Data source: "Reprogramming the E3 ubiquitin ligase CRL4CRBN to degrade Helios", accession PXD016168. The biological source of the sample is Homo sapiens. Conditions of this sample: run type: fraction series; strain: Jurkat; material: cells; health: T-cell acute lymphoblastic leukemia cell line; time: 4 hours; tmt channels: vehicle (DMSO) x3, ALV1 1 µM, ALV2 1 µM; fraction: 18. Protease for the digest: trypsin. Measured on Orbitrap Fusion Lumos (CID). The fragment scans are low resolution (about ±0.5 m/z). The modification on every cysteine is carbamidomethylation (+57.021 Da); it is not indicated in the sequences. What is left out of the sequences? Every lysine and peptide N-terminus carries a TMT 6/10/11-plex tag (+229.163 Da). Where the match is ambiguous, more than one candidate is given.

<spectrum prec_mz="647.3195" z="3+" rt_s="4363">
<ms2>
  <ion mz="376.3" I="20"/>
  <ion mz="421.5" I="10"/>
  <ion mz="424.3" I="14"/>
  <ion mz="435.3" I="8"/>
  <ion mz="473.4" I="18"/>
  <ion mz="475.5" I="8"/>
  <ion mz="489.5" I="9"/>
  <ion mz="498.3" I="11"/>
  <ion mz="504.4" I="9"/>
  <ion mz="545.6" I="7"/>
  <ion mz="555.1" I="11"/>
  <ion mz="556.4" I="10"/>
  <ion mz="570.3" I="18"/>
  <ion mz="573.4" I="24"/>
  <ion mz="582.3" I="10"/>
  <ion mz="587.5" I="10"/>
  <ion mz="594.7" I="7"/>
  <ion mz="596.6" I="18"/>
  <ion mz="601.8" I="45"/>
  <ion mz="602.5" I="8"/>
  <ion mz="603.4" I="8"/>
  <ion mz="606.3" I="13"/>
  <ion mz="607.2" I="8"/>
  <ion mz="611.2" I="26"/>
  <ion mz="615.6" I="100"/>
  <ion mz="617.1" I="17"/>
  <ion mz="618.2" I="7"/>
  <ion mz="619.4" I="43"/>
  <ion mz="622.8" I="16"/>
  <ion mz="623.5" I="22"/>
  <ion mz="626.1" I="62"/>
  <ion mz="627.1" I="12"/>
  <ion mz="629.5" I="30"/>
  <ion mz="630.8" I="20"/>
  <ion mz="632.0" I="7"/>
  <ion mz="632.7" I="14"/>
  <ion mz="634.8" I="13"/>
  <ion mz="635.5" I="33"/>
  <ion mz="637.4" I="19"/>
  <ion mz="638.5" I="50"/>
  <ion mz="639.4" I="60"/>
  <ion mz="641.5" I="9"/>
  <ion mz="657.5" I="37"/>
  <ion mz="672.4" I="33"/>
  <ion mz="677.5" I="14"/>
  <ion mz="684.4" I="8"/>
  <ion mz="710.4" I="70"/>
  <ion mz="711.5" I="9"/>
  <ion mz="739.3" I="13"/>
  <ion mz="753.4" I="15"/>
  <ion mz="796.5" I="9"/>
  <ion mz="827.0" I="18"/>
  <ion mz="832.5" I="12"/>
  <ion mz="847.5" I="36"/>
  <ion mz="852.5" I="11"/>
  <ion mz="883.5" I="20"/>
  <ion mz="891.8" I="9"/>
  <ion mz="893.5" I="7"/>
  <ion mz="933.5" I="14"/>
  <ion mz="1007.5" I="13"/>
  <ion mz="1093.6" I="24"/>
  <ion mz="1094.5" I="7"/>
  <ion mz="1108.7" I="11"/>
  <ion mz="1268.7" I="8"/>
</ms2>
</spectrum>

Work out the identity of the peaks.
435.3 [y3 +FLR], 582.3 [y4 +F], 639.4 [y5 +G], 710.4 [y6 +A], 847.5 [y7 +H], 424.3 [y7^2+], 1007.5 [y8 +C], 504.4 [y8^2+], 1108.7 [y9 +T], 555.1 [y9^2+], 1268.7 [y10 +C], 634.8 [y10^2+], 684.4 [y11^2+ +V], 573.4 [b3 +QNT], 672.4 [b4 +V], 832.5 [b5 +C], 933.5 [b6 +T], 1093.6 [b7 +C], 615.6 [b8^2+ +H], 753.4 [b11^2+ +AGF], 827.0 [b12^2+ +F], 883.5 [b13^2+ +L], 641.5 [parent-H2O^3+], 711.5 [y6 iso1], 1094.5 [b7 iso1]

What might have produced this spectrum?
QNTVCTCHAGFFLR (prob. 99%)

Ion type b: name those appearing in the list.
b3, b4, b5, b6, b7, b8, b11, b12 and b13.

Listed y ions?
y3, y4, y5, y6, y7, y8, y9, y10 and y11.

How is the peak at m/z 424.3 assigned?
At m/z 424.3: y7^2+, corresponding to the last 7 residues (HAGFFLR), charge 2+.